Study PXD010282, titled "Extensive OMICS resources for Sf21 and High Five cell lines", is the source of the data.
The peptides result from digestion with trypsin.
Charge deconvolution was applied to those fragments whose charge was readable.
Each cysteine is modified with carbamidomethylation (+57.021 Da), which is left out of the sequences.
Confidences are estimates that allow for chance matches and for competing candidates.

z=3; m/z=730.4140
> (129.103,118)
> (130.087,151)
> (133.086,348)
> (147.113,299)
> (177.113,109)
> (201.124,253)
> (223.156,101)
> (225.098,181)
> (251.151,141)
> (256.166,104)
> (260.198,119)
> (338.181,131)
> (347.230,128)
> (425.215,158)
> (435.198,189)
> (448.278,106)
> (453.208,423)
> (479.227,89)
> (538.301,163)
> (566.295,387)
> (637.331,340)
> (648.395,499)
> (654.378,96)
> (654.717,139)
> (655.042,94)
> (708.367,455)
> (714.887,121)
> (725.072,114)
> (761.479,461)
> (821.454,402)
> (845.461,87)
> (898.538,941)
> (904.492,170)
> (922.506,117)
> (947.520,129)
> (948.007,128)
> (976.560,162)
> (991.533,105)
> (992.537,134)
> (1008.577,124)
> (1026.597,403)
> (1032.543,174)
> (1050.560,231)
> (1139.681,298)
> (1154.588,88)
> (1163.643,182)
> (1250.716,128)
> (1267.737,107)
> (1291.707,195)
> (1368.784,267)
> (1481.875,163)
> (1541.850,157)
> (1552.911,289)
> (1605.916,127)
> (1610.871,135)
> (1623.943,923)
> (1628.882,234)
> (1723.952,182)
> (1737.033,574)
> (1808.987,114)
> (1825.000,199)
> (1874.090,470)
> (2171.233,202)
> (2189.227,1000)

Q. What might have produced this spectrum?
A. DLSHLAALTQLQHLSLTSIK, 99%

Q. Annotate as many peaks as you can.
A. y1-H2O+ = 129.103; y1-NH3+ = 130.087; y1+ = 147.113; a2+ = 201.124; int HL-CO = 223.156; int SH = 225.098; int HL = 251.151; int LAA = 256.166; y2+ = 260.198; int LSH = 338.181; y3+ = 347.230; a4+ = 425.215; b4-H2O+ = 435.198; y4+ = 448.278; b4+ = 453.208; a5+ = 538.301; b5+ = 566.295; b6+ = 637.331; y6+ = 648.395; y18+++ = 654.378; y18+++ 13C = 654.717; b7+ = 708.367; b13++ = 714.887; y7+ = 761.479; b8+ = 821.454; y8+ = 898.538; b9-H2O+ = 904.492; b9+ = 922.506; y9-H2O+ = 1008.577; y9+ = 1026.597; b10-H2O+ = 1032.543; b10+ = 1050.560; y10+ = 1139.681; b11+ = 1163.643; y11-NH3+ = 1250.716; y11+ = 1267.737; b12+ = 1291.707; y12+ = 1368.784; y13+ = 1481.875; b14+ = 1541.850; y14+ = 1552.911; b15-H2O+ = 1610.871; y15+ = 1623.943; b15+ = 1628.882; b16-H2O+ = 1723.952; y16+ = 1737.033; b17-H2O+ = 1825.000; y17+ = 1874.090; precursor+ = 2189.227